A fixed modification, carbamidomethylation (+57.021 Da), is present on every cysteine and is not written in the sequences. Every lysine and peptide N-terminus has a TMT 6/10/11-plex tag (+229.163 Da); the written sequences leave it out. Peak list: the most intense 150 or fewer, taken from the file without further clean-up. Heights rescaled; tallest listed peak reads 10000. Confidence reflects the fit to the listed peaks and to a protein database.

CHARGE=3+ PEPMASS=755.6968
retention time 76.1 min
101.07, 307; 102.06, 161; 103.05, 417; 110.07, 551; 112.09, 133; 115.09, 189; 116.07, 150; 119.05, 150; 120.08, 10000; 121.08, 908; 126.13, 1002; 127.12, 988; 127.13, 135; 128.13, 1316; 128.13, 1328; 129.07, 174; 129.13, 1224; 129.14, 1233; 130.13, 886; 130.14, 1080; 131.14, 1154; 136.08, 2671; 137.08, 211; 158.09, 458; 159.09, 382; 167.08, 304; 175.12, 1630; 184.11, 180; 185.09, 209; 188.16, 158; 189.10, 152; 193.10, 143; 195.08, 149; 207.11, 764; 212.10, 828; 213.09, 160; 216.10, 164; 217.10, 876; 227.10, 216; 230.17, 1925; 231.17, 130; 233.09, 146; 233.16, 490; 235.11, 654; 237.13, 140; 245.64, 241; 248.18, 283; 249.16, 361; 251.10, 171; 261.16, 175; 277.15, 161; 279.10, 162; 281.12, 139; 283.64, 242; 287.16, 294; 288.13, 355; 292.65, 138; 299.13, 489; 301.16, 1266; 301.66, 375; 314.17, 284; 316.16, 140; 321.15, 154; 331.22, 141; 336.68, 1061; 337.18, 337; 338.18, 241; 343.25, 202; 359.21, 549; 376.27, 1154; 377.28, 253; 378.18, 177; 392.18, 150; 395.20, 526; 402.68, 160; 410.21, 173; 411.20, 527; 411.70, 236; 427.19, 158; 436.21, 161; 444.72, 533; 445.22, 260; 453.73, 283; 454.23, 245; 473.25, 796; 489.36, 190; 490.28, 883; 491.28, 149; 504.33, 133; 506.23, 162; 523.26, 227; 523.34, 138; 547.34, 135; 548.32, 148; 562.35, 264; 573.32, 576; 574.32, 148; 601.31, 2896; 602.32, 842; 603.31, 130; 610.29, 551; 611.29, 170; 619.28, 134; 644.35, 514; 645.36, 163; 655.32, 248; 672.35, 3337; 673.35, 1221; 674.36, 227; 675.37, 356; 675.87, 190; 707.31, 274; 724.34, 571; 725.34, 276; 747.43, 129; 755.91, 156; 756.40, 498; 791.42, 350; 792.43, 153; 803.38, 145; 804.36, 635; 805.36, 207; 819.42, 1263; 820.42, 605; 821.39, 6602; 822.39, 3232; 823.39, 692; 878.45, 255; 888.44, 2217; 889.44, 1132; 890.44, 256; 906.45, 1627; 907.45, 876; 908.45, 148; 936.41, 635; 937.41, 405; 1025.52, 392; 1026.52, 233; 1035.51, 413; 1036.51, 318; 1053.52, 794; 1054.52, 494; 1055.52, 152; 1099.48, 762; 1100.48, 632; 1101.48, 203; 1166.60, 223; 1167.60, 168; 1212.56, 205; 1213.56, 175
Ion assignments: 175.12 = y1; 395.20 = y3; 523.26 = y4; 610.29 = y5; 724.34 = y6; 821.39 = y7; 411.20 = y7 2+; 936.41 = y8; 1099.48 = y9; 1212.56 = y10; 359.21 = b1; 473.25 = b2; 601.31 = b3; 672.35 = b4; 819.42 = b5; 906.45 = b6; 1053.52 = b7; 1166.60 = b8; 158.09 = y1-NH3; 321.15 = y2-NH3; 378.18 = y3-NH3; 506.23 = y4-NH3; 707.31 = y6-NH3; 803.38 = y7-H2O; 804.36 = y7-NH3; 402.68 = y7-NH3 2+; 655.32 = b4-NH3; 888.44 = b6-H2O; 1035.51 = b7-H2O; 331.22 = a1; 573.32 = a3; 644.35 = a4; 791.42 = a5; 878.45 = a6; 1025.52 = a7; 184.11 = int PN-CO; 185.09 = int DP-CO; 207.11 = int FS-CO; 212.10 = int PN; 213.09 = int DP; 216.10 = int SQ; 217.10 = int FS-H2O; 233.16 = int FL-CO; 235.11 = int FS; 249.16 = int LY-CO; 251.10 = int YD-CO; 261.16 = int FL; 277.15 = int LY; 279.10 = int YD; 281.12 = int PNS-H2O; 299.13 = int PNS; 392.18 = int LYD; 427.19 = int PNSQ; 101.07 = immonium Q; 102.06 = immonium E; 112.09 = immonium R-NH3; 120.08 = immonium F; 136.08 = immonium Y; 230.17 = whole tag; 126.13 = reporter; 127.12 = reporter; 127.13 = reporter; 128.13 = reporter; 128.13 = reporter; 129.13 = reporter; 129.14 = reporter; 130.13 = reporter; 130.14 = reporter; 131.14 = reporter; 121.08 = immonium F isotope; 137.08 = immonium Y isotope; 231.17 = whole tag isotope; 411.70 = y7 2+ isotope; 574.32 = a3 isotope; 602.32 = b3 isotope; 603.31 = b3 2nd isotope; 611.29 = y5 isotope; 645.36 = a4 isotope; 673.35 = b4 isotope; 674.36 = b4 2nd isotope; 725.34 = y6 isotope; 792.43 = a5 isotope; 805.36 = y7-NH3 isotope; 820.42 = b5 isotope; 822.39 = y7 isotope; 823.39 = y7 2nd isotope; 889.44 = b6-H2O isotope; 890.44 = b6-H2O 2nd isotope; 907.45 = b6 isotope; 908.45 = b6 2nd isotope; 937.41 = y8 isotope; 1026.52 = a7 isotope; 1036.51 = b7-H2O isotope; 1054.52 = b7 isotope; 1055.52 = b7 2nd isotope; 1100.48 = y9 isotope; 1101.48 = y9 2nd isotope; 1167.60 = b8 isotope; 1213.56 = y10 isotope
Sequence: ENQAFSFLYDPNSQGYR
Posterior probability: 0.99
Runners-up: none found
Elemental formula: C99[13C]4H146N25[15N]O32
Calculated monoisotopic mass: 2264.0701 Da
Cleavages seen: 15 of 16
From protein: SURP and G-patch domain-containing protein 1 (Sugp1, Q8CH02)
Protein's organism: Mus musculus
Precursor neutral mass: 2264.069 Da
Stretches of unproven order: G15-Y16

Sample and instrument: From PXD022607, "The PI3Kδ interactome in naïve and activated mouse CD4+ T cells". Species of origin: Mus musculus. The sample: material: CD4+ T cell blasts; extract: streptavidin affinity purification; mixed: p110δ-AviTag vs control pull-down, unstimulated vs TCR-stimulated. Proteins were subjected to digestion with trypsin. Fragmentation: HCD; instrument: Q Exactive Plus.